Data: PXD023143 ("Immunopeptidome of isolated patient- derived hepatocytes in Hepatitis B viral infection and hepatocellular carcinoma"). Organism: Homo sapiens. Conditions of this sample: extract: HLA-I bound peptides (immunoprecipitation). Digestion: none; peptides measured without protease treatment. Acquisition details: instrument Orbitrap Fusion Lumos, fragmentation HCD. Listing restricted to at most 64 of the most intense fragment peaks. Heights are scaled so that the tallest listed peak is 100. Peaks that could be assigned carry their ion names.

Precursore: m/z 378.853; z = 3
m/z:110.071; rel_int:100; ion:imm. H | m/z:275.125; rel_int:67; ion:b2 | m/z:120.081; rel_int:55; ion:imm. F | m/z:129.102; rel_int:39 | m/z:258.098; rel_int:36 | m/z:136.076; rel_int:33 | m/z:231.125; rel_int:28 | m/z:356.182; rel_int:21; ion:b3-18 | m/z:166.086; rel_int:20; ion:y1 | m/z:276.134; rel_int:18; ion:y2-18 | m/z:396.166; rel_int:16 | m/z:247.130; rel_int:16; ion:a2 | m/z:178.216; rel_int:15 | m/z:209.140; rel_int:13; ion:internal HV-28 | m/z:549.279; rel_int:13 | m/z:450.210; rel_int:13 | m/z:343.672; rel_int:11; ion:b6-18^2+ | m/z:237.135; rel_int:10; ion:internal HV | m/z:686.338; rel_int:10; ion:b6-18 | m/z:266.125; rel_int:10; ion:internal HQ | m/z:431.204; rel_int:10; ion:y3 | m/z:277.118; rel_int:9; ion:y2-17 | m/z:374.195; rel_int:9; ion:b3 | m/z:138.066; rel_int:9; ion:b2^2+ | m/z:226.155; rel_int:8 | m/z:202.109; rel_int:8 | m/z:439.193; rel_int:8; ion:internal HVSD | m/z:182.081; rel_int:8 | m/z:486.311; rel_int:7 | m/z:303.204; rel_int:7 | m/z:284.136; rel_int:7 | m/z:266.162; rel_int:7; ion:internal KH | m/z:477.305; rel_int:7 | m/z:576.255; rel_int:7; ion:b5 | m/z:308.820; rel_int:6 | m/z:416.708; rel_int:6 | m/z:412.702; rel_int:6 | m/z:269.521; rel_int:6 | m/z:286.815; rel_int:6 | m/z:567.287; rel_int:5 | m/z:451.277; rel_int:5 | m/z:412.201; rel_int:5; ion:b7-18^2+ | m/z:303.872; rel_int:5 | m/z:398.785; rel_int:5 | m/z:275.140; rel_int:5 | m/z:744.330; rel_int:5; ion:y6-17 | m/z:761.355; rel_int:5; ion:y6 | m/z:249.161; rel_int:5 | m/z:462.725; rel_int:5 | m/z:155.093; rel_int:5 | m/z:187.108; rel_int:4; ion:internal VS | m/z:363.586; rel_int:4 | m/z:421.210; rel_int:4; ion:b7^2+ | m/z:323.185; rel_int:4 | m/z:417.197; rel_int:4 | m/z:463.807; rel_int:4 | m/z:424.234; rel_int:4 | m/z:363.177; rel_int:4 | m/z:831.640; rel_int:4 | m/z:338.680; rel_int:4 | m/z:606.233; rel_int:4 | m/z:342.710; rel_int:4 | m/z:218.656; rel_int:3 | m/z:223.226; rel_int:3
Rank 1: HHVSDKHQF
Reliability: 99%
Mods: none | Elemental formula: C50H71N17O14 | Monoisotopic mass: 1133.5366 Da | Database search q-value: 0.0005 | Species: Homo sapiens